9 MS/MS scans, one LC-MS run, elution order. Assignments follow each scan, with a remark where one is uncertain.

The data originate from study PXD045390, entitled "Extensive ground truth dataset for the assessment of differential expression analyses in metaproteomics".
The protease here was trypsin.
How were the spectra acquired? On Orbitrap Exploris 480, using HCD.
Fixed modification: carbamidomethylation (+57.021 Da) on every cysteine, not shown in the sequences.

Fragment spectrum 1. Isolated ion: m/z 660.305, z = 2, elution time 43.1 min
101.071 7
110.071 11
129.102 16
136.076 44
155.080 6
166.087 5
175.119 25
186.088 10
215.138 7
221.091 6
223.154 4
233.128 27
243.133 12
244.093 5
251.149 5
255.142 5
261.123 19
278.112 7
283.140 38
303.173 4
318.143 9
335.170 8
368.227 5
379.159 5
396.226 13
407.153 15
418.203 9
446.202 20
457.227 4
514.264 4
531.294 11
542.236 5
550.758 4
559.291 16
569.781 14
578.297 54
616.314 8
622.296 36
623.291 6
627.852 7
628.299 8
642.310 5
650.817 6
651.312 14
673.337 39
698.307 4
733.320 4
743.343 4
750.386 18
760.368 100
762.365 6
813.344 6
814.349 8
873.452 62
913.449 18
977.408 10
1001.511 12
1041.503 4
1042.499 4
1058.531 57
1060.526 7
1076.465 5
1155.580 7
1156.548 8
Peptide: YGGEYKGFNER
P(correct): 0.99
Chemical formula: C59H82N16O19
Theoretical neutral mass: 1318.5942 Da
Order taken from the database: G7-F8, N9-E10
Identified fragments: 136.08 -> imm. Y | 175.12 -> y1 | 221.09 -> b2 | 244.09 -> internal GGE | 278.11 -> b3 | 379.16 -> a4 | 407.15 -> b4 | 418.20 -> y3 | 457.23 -> y7²⁺ | 622.30 -> y5 | 698.31 -> b6 | 750.39 -> y6 | 913.45 -> y7 | 1042.50 -> y8 | 1156.55 -> y10

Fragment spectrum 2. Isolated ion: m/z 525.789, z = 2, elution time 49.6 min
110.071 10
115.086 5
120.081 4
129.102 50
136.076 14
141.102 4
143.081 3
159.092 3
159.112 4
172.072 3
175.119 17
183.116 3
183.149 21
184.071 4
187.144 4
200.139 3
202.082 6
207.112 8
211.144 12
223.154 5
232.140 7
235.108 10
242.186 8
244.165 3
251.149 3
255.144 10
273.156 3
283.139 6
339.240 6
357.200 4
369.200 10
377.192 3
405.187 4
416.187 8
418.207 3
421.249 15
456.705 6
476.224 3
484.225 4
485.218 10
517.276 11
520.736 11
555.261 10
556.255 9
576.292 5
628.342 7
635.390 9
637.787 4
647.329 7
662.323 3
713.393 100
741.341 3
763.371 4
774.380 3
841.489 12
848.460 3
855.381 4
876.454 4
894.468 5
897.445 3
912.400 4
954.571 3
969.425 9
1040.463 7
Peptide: RSGDFVTLR
P(correct): 0.90
Chemical formula: C45H75N15O14
Theoretical neutral mass: 1049.5618 Da
Order taken from the database: S2-D4, F5-V6
Identified fragments: 120.08 -> imm. F | 175.12 -> y1 | 416.19 -> b4 | 517.28 -> parent-NH3²⁺ | 635.39 -> y5 | 662.32 -> b6 | 763.37 -> b7 | 848.46 -> a8 | 876.45 -> b8 | 894.47 -> y8

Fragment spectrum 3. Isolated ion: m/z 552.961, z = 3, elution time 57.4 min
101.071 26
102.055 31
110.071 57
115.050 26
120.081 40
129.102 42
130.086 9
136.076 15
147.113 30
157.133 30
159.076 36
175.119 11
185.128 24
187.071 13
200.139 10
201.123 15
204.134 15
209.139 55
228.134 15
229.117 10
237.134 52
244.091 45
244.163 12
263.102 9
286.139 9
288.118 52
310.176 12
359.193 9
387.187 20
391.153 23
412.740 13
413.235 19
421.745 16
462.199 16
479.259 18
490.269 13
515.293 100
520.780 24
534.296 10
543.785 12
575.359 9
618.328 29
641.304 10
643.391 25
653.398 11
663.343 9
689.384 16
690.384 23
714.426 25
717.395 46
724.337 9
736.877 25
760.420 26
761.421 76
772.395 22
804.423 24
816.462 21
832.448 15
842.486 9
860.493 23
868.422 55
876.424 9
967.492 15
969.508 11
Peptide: IAFVEQHATTNANLK
P(correct): 0.99
Chemical formula: C73H117N21O23
Theoretical neutral mass: 1655.8631 Da
Order taken from the database: V4-Q6, T9-L14
Identified fragments: 101.07 -> imm. Q | 102.06 -> imm. E | 110.07 -> imm. H | 120.08 -> imm. F | 129.10 -> y1-H2O | 130.09 -> y1-NH3 | 147.11 -> y1 | 157.13 -> a2 | 185.13 -> b2 | 663.34 -> y12²⁺ | 736.88 -> y13²⁺ | 761.42 -> y7 | 772.40 -> y14²⁺ | 832.45 -> y8 | 969.51 -> y9
Looks chimeric with: TGEVVQVM[Oxidation]PK [z=2] - 159.08 -> b2 | 244.16 -> y2 | 288.12 -> b3 | 387.19 -> b4 | 490.27 -> y4 | 618.33 -> y5 | 717.40 -> y6 | 816.46 -> y7

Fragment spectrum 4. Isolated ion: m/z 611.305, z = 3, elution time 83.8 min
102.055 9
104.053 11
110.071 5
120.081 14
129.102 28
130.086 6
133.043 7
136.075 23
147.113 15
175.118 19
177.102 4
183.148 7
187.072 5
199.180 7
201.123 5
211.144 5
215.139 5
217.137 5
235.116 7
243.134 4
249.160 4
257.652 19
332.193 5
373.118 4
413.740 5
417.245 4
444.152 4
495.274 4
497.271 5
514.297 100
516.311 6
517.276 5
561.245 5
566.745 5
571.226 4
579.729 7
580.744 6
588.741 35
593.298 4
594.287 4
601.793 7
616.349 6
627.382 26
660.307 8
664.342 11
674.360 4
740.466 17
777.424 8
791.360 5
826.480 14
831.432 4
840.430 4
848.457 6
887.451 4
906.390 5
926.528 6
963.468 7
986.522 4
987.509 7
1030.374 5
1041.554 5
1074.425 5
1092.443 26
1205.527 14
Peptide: SKANCVMDGELLPLER
P(correct): 0.98
Chemical formula: C76H130N22O26S2
Theoretical neutral mass: 1830.8968 Da
Order taken from the database: S1-C5, G9-E10, L14-E15
Identified fragments: 102.06 -> imm. E | 104.05 -> imm. M | 133.04 -> imm. C(cam) | 175.12 -> y1 | 183.15 -> internal LP-CO | 187.07 -> internal GE | 211.14 -> internal LP | 215.14 -> internal EL-CO | 243.13 -> internal EL | 257.65 -> y4²⁺ | 417.25 -> y3 | 497.27 -> y4-NH3 | 514.30 -> y4 | 561.25 -> b5 | 627.38 -> y5 | 660.31 -> b6 | 740.47 -> y6 | 791.36 -> b7 | 926.53 -> y8 | 1041.55 -> y9 | 1074.43 -> b10-H2O | 1092.44 -> b10 | 1205.53 -> b11

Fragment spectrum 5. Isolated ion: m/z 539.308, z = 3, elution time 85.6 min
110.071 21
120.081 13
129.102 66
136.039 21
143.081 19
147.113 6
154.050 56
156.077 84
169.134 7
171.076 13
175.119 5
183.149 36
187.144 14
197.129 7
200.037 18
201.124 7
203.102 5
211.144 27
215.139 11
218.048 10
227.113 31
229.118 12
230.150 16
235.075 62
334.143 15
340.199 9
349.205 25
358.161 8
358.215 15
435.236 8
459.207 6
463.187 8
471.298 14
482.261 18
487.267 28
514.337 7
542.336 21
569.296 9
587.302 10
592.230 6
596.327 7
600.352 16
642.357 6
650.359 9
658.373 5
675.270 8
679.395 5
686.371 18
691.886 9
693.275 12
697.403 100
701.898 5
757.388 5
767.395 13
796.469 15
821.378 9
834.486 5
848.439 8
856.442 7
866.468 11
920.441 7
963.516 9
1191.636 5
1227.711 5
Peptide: ITPILDEALSKPYR
P(correct): 0.90
Chemical formula: C74H122N18O22
Theoretical neutral mass: 1614.8981 Da
Order taken from the database: I1-T2, P3-I4, L5-D6, A8-L9, S10-K11, P12-Y13
Identified fragments: 175.12 -> y1 | 187.14 -> a2 | 197.13 -> b2-H2O | 215.14 -> b2 | 435.24 -> y3 | 482.26 -> y8²⁺ | 596.33 -> y10²⁺ | 650.36 -> y5 | 834.49 -> y7 | 963.52 -> y8 | 1191.64 -> y10
Looks chimeric with: SM[Oxidation]VEETKVPLFLAH [z=3] - 156.08 -> y1 | 227.11 -> y2 | 235.08 -> b2 | 334.14 -> b3 | 340.20 -> y3 | 463.19 -> b4 | 487.27 -> y4 | 592.23 -> b5 | 600.35 -> y5 | 693.28 -> b6 | 697.40 -> y6 | 796.47 -> y7 | 920.44 -> b8

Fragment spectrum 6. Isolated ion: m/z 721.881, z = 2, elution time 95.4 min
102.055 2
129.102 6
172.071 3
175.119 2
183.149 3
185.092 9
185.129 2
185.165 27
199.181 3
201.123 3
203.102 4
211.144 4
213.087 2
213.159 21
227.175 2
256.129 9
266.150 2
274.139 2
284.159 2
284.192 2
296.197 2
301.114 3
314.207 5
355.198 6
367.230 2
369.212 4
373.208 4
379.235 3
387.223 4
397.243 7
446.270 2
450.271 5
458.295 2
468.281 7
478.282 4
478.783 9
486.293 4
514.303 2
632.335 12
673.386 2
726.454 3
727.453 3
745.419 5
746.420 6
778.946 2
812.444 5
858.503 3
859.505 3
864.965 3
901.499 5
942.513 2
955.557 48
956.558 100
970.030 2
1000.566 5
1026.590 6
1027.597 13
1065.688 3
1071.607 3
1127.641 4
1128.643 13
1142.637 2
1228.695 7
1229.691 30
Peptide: GNEAAVDLANDIIK
P(correct): 0.90
Chemical formula: C61H103N17O23
Theoretical neutral mass: 1441.7413 Da
Order taken from the database: G1-N2, D7-L8, A9-K14
Identified fragments: 102.06 -> imm. E | 129.10 -> y1-H2O | 172.07 -> b2 | 301.11 -> b3 | 673.39 -> y6 | 901.50 -> y8 | 1000.57 -> y9 | 1071.61 -> y10 | 1142.64 -> y11
Looks chimeric with: IVTTAPLIGEAISR [z=2] - 175.12 -> y1 | 213.16 -> b2 | 314.21 -> b3 | 446.27 -> y4 | 486.29 -> b5 | 632.34 -> y6 | 745.42 -> y7 | 858.50 -> y8 | 955.56 -> y9 | 1026.59 -> y10 | 1127.64 -> y11 | 1228.70 -> y12

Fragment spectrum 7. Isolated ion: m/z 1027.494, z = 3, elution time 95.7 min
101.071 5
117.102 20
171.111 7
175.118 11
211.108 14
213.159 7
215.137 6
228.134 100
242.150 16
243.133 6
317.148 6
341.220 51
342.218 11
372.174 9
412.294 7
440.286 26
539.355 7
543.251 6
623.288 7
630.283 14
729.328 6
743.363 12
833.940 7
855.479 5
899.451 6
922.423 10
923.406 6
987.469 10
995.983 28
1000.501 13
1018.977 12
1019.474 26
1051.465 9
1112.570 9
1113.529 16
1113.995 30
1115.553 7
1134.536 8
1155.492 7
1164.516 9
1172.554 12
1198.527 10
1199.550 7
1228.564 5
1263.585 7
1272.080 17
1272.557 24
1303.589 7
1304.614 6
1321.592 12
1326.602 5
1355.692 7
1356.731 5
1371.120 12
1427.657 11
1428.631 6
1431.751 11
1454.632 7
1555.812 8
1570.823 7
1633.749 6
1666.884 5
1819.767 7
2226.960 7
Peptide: VQIVVSQTPFYGESGGQMGDTGVISSDHGK
P(correct): 0.90
Chemical formula: C132H206N36O47S
Theoretical neutral mass: 3079.4557 Da
Order taken from the database: V1-Q2, S6-T8, P9-Q17, G19-D20, G22-V23, S26-K30
Identified fragments: 101.07 -> imm. Q | 211.11 -> b2-NH3 | 228.13 -> b2 | 317.15 -> internal SQT | 341.22 -> b3 | 412.29 -> a4 | 440.29 -> b4 | 539.36 -> b5 | 543.25 -> y5 | 630.28 -> y6 | 743.36 -> y7 | 855.48 -> b8 | 899.45 -> y9 | 1000.50 -> y10 | 1155.49 -> y23-NH3²⁺ | 1172.55 -> y12 | 1303.59 -> y13

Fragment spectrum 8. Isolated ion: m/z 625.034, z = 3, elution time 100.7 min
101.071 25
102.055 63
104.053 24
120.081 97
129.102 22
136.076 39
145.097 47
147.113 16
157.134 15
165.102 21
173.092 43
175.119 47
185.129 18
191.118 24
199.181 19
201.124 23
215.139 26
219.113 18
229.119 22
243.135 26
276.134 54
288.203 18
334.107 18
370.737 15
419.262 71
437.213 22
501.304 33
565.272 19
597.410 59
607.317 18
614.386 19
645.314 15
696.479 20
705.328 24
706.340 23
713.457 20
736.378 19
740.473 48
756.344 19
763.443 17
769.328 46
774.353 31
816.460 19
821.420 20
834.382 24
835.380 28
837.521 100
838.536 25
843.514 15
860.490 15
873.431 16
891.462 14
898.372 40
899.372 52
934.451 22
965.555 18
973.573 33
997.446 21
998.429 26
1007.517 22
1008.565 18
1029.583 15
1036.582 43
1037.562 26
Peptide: LARPPLDTTAPPILELR
P(correct): 0.90
Chemical formula: C85H145N23O24
Theoretical neutral mass: 1872.0833 Da
Order taken from the database: L1-A2, R3-D7, P12-E15
Identified fragments: 102.06 -> imm. E | 157.13 -> a2 | 175.12 -> y1 | 185.13 -> b2 | 288.20 -> y2 | 370.74 -> y6²⁺ | 419.26 -> y7²⁺ | 740.47 -> y6 | 763.44 -> b7 | 837.52 -> y7 | 965.56 -> b9 | 1036.58 -> b10
Looks chimeric with: TAETELEVVEGM[Oxidation]QFDR [z=3] - 173.09 -> b2 | 437.21 -> y3 | 565.27 -> y4 | 645.31 -> b6 | 769.33 -> y6 | 774.35 -> b7 | 898.37 -> y7 | 997.45 -> y8

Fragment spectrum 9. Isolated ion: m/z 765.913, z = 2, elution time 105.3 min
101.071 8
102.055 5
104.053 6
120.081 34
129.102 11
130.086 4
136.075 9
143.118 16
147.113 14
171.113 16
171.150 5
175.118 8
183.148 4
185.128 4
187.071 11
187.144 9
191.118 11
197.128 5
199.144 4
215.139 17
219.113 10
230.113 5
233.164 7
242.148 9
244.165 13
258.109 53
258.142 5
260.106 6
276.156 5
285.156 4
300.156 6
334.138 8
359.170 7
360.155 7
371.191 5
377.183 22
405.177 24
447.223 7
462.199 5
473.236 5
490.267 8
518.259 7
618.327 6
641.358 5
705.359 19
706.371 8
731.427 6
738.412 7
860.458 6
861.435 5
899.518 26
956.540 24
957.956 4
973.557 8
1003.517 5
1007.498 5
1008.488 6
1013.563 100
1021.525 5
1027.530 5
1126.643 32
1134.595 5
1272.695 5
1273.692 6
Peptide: ADAFLGGPATQLLEK
P(correct): 0.50
Also possible: ADAFLGGPATQILEK - 0.50
Identified fragments for the first candidate: 101.07 -> imm. Q | 102.06 -> imm. E | 120.08 -> imm. F | 129.10 -> y1-H2O | 130.09 -> y1-NH3 | 143.12 -> internal LG-CO | 147.11 -> y1 | 171.11 -> internal LG | 187.07 -> b2 | 191.12 -> internal AF-CO | 219.11 -> internal AF | 230.11 -> a3 | 242.15 -> internal QL | 258.11 -> b3 | 258.14 -> y2-H2O | 276.16 -> y2 | 334.14 -> internal DAF | 377.18 -> a4 | 405.18 -> b4 | 447.22 -> internal DAFL | 490.27 -> a5 | 518.26 -> b5 | 731.43 -> y6 | 899.52 -> y8 | 956.54 -> y9 | 1013.56 -> y10 | 1126.64 -> y11